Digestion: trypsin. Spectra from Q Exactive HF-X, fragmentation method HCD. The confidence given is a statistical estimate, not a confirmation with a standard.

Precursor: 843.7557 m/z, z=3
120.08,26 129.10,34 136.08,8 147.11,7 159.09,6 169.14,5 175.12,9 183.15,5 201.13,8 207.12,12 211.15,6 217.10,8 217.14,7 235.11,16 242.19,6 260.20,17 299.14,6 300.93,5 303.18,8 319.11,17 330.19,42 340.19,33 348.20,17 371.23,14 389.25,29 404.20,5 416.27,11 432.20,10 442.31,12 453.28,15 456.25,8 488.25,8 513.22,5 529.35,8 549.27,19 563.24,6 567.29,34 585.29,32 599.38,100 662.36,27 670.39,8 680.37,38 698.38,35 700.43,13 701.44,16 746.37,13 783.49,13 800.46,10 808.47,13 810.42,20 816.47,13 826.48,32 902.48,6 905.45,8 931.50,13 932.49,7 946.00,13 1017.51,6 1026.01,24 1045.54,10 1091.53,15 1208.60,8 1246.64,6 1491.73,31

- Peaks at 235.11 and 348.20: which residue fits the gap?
  The two peaks differ by 113.09; this matches leucine or isoleucine (L/I), residue mass 113.08.

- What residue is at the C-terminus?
  Arginine (R)

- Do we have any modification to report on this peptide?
  Yes, it carries carbamidomethylation on C5.

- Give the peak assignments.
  [(175.12, "y1"), (303.18, "y2"), (416.27, "y3"), (529.35, "y4"), (701.44, "y6"), (816.47, "y7"), (931.50, "y8"), (1045.54, "y9"), (1208.60, "y10"), (1491.73, "y13"), (746.37, "y13++"), (810.42, "y14++"), (902.48, "y16++"), (946.00, "y17++"), (1026.01, "y18++"), (1091.53, "y19++"), (235.11, "b2"), (348.20, "b3"), (217.10, "b2-H2O"), (330.19, "b3-H2O"), (207.12, "a2"), (319.11, "int(C[+57.0215]SA)"), (432.20, "int(C[+57.0215]SAI)"), (120.08, "F immonium"), (136.08, "Y immonium")]

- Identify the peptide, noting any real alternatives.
    FSLMC[+57.0215]SAIKPADYNDDTALLQR: very strong

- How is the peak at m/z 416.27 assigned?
  mz=416.27; ion=y3; description=the last 3 residues (LQR), charge 1+

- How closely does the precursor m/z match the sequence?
  The m/z should be 843.7419 in theory, so the error is +16.3 ppm.

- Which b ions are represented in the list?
  b2 and b3.

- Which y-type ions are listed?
  y1, y2, y3, y4, y6, y7, y8, y9, y10, y13, y14, y16, y17, y18 and y19.